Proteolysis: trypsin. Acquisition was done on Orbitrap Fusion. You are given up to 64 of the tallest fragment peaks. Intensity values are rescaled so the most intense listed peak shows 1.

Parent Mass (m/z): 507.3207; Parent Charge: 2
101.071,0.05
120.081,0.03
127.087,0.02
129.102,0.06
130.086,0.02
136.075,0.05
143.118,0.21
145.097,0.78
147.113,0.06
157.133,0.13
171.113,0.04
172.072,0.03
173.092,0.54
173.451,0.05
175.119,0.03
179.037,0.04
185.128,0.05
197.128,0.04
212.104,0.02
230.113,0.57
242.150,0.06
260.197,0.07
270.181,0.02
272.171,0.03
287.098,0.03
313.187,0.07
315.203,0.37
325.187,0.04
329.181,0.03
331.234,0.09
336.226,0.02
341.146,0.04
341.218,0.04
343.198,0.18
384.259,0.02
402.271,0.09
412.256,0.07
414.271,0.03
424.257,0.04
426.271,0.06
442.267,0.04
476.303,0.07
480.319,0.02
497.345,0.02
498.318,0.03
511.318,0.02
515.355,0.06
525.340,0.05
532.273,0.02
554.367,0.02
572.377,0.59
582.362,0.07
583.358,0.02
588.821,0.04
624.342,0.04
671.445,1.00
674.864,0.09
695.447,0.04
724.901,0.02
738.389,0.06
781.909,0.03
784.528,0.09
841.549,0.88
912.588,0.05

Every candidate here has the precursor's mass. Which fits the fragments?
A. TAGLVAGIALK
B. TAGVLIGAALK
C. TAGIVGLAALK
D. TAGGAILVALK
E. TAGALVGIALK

The answer is C. Ion types: b and y; matched: 13 for A, 12 for B, 15 for C, 8 for D and 8 for E.

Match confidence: confident
Fragment assignments:
y7	671.45
y9	841.55
a2	145.10
y6	572.38
b3	230.11
b2	173.09
a4	315.20
internal-GI-CO	143.12
b4	343.20
internal-LA-CO	157.13
y8	784.53
y3	331.23
y4	402.27
internal-GLAA	313.19
y2	260.20
internal-AGI	242.15
y1	147.11
y1-H2O	129.10
y5	515.36
internal-LA	185.13
y10	912.59
internal-GI	171.11
b5	442.27
b5-H2O	424.26
internal-AGIV	341.22
b4-H2O	325.19
a5	414.27
precursor-H2O²⁺	498.32
y1-NH3	130.09
b3-H2O	212.10
internal-GIV	270.18
y8-NH3²⁺	384.26
y7²⁺	336.23